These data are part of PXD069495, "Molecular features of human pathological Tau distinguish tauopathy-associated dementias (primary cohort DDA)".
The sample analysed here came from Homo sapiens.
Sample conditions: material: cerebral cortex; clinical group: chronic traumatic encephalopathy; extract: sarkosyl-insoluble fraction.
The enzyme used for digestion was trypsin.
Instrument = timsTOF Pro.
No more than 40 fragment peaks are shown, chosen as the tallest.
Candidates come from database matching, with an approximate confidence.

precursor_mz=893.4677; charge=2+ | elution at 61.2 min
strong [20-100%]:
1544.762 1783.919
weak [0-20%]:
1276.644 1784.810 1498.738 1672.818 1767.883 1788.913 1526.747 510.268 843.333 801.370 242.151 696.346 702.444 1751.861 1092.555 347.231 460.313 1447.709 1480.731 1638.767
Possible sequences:
#1 IQPGNPSC[Propionamide]TDLELSLK | high, 99%
Calculated monoisotopic mass: 1784.8979 Da
Error: +12.9 ppm
Bonds covered: 8 of 15
Interpreted peaks:
- b2, 242.151
- y3, 347.231
- y4, 460.313
- b5, 510.268
- y6, 702.444
- y9, 1092.555
- y11, 1276.644
- y13, 1447.709
- y14-H2O, 1526.747
- y14, 1544.762
- y15, 1672.818